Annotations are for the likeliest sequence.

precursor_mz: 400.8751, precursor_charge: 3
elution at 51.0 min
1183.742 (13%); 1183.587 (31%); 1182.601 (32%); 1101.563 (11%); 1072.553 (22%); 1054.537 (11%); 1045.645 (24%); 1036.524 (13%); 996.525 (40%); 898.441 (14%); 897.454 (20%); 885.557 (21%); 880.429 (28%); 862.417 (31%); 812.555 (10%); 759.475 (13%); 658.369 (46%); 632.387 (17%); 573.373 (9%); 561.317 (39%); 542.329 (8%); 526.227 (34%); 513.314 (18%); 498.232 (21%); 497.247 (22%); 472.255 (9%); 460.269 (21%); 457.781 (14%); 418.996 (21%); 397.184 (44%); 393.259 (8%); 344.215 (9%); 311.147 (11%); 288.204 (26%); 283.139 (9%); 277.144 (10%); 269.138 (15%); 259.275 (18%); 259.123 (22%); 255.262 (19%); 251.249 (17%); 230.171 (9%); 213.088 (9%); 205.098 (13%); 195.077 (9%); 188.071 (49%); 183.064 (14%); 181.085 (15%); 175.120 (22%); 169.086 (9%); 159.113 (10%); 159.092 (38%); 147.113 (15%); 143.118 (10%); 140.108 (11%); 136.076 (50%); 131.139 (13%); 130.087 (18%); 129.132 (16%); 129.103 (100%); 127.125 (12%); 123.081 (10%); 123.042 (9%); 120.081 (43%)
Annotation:
* 205.098 = y1 +W
* 460.269 = y3 +RV
* 561.317 = y4 +T
* 658.369 = y5 +P
* 472.255 = y7(2+) +RE
* 1072.553 = y8 +E
* 897.454 = b7
* 996.525 = b8 +V
* 1054.537 = y8-18
* 397.184 = b3-17
* 526.227 = b4-17
* 880.429 = b7-17
* 159.092 = immonium W
Likeliest peptide: QEREPTRVW
Confidence in the match: almost certain, 99%
Molecular formula: C52H81N17O16
Calculated mass: 1199.6047 Da
Mass error: -1.0 ppm
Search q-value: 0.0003
Protein match: U11/U12 small nuclear ribonucleoprotein 35 kDa protein (SNRNP35, Q16560)
Location: 212-220
Taxon: Homo sapiens

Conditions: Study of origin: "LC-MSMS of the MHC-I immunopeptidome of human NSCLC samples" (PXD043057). The sample under study is from Homo sapiens. Conditions of this sample: material: lung tumor tissue; clinical group: non-small cell lung carcinoma; extract: MHC class I immunoprecipitation (W6/32), eluted peptides. Peptides analyzed as is, no protease digest. The peptides were measured on orbitrap.